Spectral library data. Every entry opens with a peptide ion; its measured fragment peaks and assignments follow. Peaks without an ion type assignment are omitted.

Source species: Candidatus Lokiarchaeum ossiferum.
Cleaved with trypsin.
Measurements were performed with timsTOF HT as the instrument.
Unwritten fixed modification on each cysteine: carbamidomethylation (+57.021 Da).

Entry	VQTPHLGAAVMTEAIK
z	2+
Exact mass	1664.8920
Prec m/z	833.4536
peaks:
'235.119','11' [internal PH]
'312.152','11' [b3-17]
'331.233','18' [y3]
'460.274','11' [y4]
'547.301','7' [internal PHLGAA]
'563.290','12' [b5]
'594.819','10' [b12-18(2+)]
'620.841','22' [y12(2+)]
'659.331','7' [b13-18(2+)]
'669.365','100' [y13(2+)]
'676.377','35' [b6]
'694.847','14' [b14-18(2+)]
'703.855','9' [b14(2+)]
'711.374','8' [y14-17(2+)]
'719.890','62' [y14(2+)]
'760.393','7' [b15(2+)]
'804.438','10' [b8]
'824.448','30' [parent-18(2+)]
'824.929','8' [parent-17(2+)]
'862.478','8' [y8]
'875.462','10' [b9]
'933.509','10' [y9]
'990.533','52' [y10]
'1103.625','18' [y11]
'1240.670','7' [y12]
'1337.736','9' [y13]
Match confidence: high

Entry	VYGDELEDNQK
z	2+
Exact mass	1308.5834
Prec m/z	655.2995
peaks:
'235.142','10' [a2]
'504.249','5' [y4]
'515.236','5' [y9-18(2+)]
'564.226','4' [b5]
'596.763','4' [y10-18(2+)]
'605.766','18' [y10(2+)]
'633.279','9' [y5]
'746.371','12' [y6]
'875.407','9' [y7]
'1029.447','5' [y9-18]
'1047.460','100' [y9]
'1210.522','15' [y10]
Match confidence: high

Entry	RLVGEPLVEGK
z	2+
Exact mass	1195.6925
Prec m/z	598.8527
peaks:
'315.164','24' [y3-18]
'318.175','6' [b6-17(2+)]
'333.175','20' [y3]
'432.239','10' [y4]
'439.253','4' [internal EPLV]
'527.325','4' [y5-18]
'555.324','59' [b5]
'589.849','24' [parent-18(2+)]
'590.345','30' [parent-17(2+)]
'624.359','5' [y6-18]
'642.390','6' [y6]
'652.382','17' [b6]
'765.457','100' [b7]
'836.531','45' [a8]
'847.506','6' [b8-17]
'864.525','84' [b8]
'927.514','6' [y9]
'965.580','6' [a9]
'993.582','64' [b9]
'1050.597','5' [b10]
Match confidence: high

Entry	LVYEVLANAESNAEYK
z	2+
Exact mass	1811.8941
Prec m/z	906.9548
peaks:
'342.202','28' [internal EVL]
'392.182','26' [internal VYE]
'421.210','37' [y3-18]
'439.224','47' [y3]
'491.247','32' [internal VYEV]
'505.260','44' [b4]
'604.334','78' [b5]
'711.327','24' [y6]
'717.418','62' [b6]
'840.388','22' [y7]
'911.406','16' [y8]
'1008.447','17' [y9-17]
'1025.444','60' [y9]
'1079.471','32' [y10-17]
'1096.491','51' [y10]
'1209.565','83' [y11]
'1308.651','100' [y12]
'1420.656','22' [y13-17]
'1437.679','22' [y13]
Match confidence: high

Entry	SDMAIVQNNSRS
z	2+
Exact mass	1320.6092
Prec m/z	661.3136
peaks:
'334.104','32' [b3]
'405.143','54' [b4]
'459.244','4' [y8(2+)]
'463.226','11' [y4]
'518.229','39' [b5]
'577.267','25' [y5]
'599.287','4' [b6-18]
'617.295','15' [b6]
'705.333','74' [y6]
'804.397','100' [y7]
'917.481','42' [y8]
'988.517','12' [y9]
Match confidence: high

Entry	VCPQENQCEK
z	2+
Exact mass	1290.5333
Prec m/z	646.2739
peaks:
'226.120','5' [internal PQ]
'260.106','7' [b2]
'468.198','3' [y7(2+)]
'508.209','3' [y8-17(2+)]
'516.723','80' [y8(2+)]
'532.181','2' [internal ENQC]
'564.242','3' [y4]
'587.727','3' [y9-18(2+)]
'596.741','30' [y9(2+)]
'597.257','2' [internal PQENQ]
'660.282','2' [y5-18]
'678.284','5' [y5]
'728.299','2' [b6]
'807.323','3' [y6]
'935.382','7' [y7]
'1032.440','100' [y8]
Match confidence: high